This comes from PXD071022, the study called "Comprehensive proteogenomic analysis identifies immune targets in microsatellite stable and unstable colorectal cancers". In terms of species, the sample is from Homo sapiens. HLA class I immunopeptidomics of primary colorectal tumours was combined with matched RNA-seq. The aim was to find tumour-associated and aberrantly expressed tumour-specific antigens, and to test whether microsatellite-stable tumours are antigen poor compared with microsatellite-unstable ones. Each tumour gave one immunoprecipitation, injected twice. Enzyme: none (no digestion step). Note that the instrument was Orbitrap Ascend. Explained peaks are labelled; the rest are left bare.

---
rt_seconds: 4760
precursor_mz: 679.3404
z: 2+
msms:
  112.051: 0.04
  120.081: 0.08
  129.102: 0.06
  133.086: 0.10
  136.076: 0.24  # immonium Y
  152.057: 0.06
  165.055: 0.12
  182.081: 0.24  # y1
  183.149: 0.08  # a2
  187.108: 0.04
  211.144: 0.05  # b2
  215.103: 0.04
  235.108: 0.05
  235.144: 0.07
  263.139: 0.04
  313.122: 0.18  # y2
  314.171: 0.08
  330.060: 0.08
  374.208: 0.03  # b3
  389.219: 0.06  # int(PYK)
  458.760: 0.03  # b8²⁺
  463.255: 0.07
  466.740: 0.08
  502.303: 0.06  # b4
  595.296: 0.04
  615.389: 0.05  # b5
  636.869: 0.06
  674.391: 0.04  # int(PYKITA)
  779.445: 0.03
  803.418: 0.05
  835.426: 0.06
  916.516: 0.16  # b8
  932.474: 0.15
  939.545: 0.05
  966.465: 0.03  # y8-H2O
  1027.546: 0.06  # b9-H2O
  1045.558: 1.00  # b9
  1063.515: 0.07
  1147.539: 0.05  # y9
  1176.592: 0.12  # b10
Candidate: LPYKITAEEMY
Confidence: firm, 99%
Close rivals: nothing close
Modified residues: none
Chemical formula: C63H96N12O19S
Precursor error: +2.0 ppm
Share of listed intensity explained: 62%
Cleavages seen: 7 of 10
Taxon: Homo sapiens
Residues the ladder does not order: L1-P2, T6-E8